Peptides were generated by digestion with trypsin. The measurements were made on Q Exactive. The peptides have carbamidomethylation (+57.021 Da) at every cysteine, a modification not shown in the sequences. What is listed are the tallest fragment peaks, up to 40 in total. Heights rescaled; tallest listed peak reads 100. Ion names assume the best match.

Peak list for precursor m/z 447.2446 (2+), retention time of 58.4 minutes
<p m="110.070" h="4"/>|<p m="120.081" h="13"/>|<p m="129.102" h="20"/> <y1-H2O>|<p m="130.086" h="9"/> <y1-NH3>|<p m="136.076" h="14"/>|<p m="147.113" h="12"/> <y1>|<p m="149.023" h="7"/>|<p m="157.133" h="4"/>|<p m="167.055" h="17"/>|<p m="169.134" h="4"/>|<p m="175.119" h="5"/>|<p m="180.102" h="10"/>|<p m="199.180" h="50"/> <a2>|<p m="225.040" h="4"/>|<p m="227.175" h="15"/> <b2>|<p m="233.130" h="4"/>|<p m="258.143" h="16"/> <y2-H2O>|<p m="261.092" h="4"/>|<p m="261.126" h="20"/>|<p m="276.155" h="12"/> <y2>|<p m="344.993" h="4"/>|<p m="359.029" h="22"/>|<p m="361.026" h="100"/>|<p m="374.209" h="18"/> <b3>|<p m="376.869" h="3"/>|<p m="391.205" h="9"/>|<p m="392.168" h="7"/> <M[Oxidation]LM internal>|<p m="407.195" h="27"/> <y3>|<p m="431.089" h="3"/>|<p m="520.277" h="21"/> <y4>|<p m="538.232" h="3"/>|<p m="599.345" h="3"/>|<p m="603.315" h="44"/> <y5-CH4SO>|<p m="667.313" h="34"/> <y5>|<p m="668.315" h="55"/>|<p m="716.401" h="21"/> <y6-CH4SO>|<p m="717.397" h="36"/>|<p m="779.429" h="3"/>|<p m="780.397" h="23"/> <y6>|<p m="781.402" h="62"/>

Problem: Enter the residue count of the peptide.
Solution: 7 residues long.

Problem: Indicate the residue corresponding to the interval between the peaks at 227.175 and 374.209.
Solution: A residue mass of 147.035, that of methionine (M) with oxidation, matches the observed gap of 147.034.

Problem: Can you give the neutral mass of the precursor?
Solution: Applying (m/z − 1.00728) × 2 yields 892.475 Da.

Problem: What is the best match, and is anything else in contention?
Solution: ILM[Oxidation]LMEK
Match probability: 99%